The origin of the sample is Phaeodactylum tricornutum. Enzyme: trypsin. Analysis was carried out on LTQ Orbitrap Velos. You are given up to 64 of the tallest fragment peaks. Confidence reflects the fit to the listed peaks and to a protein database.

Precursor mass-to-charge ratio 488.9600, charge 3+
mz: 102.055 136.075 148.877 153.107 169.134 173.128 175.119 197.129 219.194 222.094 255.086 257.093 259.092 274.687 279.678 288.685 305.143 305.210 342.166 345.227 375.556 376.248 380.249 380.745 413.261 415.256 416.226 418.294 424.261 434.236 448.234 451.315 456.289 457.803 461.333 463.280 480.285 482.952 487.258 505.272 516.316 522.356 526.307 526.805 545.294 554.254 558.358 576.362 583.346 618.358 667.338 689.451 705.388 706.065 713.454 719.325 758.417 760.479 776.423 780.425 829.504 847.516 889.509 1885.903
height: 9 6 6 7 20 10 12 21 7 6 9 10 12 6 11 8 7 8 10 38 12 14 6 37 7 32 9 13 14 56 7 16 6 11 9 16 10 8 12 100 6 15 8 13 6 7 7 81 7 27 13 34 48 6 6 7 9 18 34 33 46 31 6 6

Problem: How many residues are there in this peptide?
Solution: A total of 12 residues.

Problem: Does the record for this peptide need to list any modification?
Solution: Yes, specifically an iTRAQ 8-plex tag on the N-terminus.

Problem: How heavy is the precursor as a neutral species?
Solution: Taking the proton mass 1.00728 off the m/z and then multiplying by 3 gives 1463.858 Da.

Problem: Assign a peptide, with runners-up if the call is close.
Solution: [+304.2054]-GTILASIAGTTR 99%

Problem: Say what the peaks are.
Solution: y(1) at 175.119 | intact tag at 305.210 | y(4)-H2O at 416.226 | y(4) at 434.236 | b(2) at 463.280 | p-H2O+++ at 482.952 | y(5)-H2O at 487.258 | y(5) at 505.272 | b(3)-H2O at 558.358 | b(3) at 576.362 | y(6) at 618.358 | b(4) at 689.451 | y(7) at 705.388 | y(8)-H2O at 758.417 | b(5) at 760.479 | y(8) at 776.423 | b(6)-H2O at 829.504 | b(6) at 847.516 | y(9) at 889.509

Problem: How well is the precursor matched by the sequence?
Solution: Taking 488.9611 as the calculated m/z, the error equals -2.2 ppm.

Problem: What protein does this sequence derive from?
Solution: Uncharacterized protein (PTTT1_LOCUS26504, A0A8J9X349), residues 13 to 24.

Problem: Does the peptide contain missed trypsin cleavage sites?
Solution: The peptide contains none.

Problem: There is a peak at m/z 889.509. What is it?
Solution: m/z: 889.509 | Ion: y(9) | Description: the last 9 residues (LASIAGTTR), charge 1+